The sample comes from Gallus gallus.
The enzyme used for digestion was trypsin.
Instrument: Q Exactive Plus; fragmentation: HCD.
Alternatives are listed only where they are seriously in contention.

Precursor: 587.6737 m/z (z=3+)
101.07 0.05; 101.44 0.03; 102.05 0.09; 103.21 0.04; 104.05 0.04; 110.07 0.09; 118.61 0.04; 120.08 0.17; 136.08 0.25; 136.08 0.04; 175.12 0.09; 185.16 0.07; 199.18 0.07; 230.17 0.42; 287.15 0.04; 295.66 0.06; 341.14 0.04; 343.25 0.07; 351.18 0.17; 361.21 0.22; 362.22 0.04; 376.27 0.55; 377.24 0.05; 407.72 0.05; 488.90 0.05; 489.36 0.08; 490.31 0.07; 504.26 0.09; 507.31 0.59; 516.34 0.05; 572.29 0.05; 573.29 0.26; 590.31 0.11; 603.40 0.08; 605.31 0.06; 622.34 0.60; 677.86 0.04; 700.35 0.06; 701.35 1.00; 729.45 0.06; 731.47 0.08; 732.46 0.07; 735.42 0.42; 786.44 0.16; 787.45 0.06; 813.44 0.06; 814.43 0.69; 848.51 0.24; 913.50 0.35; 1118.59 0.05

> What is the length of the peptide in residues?
The peptide has 11 residues.

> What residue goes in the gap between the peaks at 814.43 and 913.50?
Delta = 99.07; match: valine (V) (residue mass 99.07).

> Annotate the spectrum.
101.07 = imm(Q), 104.05 = imm(M), 230.17 = whole tag, 341.14 = internal-PDQ, 361.21 = b1, 376.27 = y1, 507.31 = y2, 573.29 = b3, 622.34 = y3, 701.35 = b4, 735.42 = y4, 786.44 = a5, 814.43 = b5, 848.51 = y5, 913.50 = b6

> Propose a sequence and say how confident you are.
(tmt)-MPDQLVILDMK(tmt) [99%]

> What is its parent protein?
Transmembrane p24 trafficking protein 10 (TMED10, F1NA76), residues 117 to 127; the same sequence is also encoded elsewhere (other genes: 1).

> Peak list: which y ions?
y1, y2, y3, y4 and y5.

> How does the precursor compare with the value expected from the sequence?
The calculated m/z comes out at 587.6733, for an error of +0.6 ppm.

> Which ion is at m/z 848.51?
m/z 848.51 is y5: the last 5 residues (ILDMK), charge 1+.